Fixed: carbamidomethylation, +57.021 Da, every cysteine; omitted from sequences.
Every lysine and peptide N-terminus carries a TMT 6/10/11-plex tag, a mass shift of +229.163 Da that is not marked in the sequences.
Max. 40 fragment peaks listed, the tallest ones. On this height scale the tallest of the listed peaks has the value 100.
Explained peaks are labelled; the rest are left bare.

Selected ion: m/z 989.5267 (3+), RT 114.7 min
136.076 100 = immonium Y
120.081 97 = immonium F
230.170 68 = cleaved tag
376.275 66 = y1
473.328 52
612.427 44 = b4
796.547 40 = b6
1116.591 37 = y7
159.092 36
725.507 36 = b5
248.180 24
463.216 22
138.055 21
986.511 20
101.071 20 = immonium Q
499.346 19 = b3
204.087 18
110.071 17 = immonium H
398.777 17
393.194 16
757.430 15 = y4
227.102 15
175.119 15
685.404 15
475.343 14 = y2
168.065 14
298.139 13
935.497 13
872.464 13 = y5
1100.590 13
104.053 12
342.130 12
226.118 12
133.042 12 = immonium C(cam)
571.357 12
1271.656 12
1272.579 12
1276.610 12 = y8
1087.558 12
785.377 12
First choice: GLVLIAFSQYLQQCPFDEH(ox)VK
How sure: 40%
Precursor neutral mass: 2965.558 Da

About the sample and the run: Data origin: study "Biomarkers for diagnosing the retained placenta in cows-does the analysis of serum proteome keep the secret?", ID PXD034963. Sampled organism(s): Bos taurus. The study asked whether the serum proteome of dairy cows reveals biomarkers of retained placenta. Serum collected 12-24 h after calving from 9 cows with retained placenta and 6 with physiologic puerperium was compared by TMT-labelled LC-MS/MS, with each run holding five samples plus a pooled internal standard. The sample: material: serum; time: 12-24 h after calving; mixed groups: retained placenta and physiologic puerperium samples plus pooled internal standard. The digest was prepared with trypsin. Mass spectrometer used: Q Exactive.